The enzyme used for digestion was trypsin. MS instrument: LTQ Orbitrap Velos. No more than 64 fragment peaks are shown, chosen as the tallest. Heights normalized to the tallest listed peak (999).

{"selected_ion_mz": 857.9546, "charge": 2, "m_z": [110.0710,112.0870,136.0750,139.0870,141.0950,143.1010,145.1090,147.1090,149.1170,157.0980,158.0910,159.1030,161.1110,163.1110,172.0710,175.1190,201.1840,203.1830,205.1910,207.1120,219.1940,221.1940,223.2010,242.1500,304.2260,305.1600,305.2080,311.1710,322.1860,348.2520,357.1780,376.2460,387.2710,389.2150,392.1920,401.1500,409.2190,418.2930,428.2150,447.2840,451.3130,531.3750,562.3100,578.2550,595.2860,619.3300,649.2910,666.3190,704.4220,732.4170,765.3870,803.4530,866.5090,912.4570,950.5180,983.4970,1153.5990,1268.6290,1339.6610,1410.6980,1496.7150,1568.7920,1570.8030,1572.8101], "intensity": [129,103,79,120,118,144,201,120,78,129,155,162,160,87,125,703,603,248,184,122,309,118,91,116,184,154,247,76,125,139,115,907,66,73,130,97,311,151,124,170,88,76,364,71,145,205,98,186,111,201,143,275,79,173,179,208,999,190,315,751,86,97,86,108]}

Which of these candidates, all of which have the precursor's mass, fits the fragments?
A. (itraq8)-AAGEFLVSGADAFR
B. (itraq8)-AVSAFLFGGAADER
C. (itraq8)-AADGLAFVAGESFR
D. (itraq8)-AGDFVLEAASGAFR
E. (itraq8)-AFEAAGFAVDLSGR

Select C ((itraq8)-AADGLAFVAGESFR).

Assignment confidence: 0.99
Fragment annotation: y(1) at 175.1190 | y(2) at 322.1860 | y(3) at 409.2190 | y(5) at 595.2860 | y(6) at 666.3190 | y(7) at 765.3870 | y(8) at 912.4570 | y(9) at 983.4970 | y(11) at 1153.5990 | y(12) at 1268.6290 | y(13) at 1339.6610 | b(1) at 376.2460 | b(2) at 447.2840 | b(3) at 562.3100 | b(4) at 619.3300 | b(5) at 732.4170 | b(6) at 803.4530 | b(7) at 950.5180 | y(1)-NH3 at 158.0910 | y(2)-NH3 at 305.1600 | y(3)-NH3 at 392.1920 | y(5)-NH3 at 578.2550 | y(6)-NH3 at 649.2910 | a(1) at 348.2520 | a(5) at 704.4220 | internal-GLA at 242.1500 | internal-ADGL at 357.1780 | internal-GLAF at 389.2150 | immonium R-NH3 at 112.0870